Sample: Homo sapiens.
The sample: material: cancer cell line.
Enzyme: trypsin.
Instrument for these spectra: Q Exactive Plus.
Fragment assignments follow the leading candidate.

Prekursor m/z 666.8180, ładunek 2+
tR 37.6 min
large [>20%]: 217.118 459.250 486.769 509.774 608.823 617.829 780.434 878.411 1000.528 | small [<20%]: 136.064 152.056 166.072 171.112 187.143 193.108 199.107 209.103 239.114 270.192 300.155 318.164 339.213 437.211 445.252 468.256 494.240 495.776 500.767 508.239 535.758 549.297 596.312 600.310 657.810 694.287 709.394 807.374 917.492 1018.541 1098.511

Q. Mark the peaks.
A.
mz,ion
199.107,y2-H2O
209.103,internal AH
217.118,y2
239.114,internal HT
270.192,b2
300.155,y3-H2O
318.164,y3
339.213,b3-H3PO4
437.211,y4-H2O
459.250,b8-H3PO4++
468.256,b4-H3PO4
508.239,b8++
509.774,b9-H3PO4++
596.312,b5-H3PO4
617.829,p-H3PO4++
657.810,p-H2O++
694.287,b5
709.394,b6-H3PO4
780.434,b7-H3PO4
807.374,b6
878.411,b7
917.492,b8-H3PO4
1018.541,b9-H3PO4
1098.511,b9-H2O

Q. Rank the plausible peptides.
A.
#1 RLS[Phospho]EQLAHTPT (near certain, 99%)

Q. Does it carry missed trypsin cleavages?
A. Missed cleavage count: 1; located after R1.

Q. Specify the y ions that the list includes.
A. y2 and y3.

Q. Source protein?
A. Phosphatidylinositol 4-kinase beta (PI4KB, Q9UBF8), residues 509 to 519.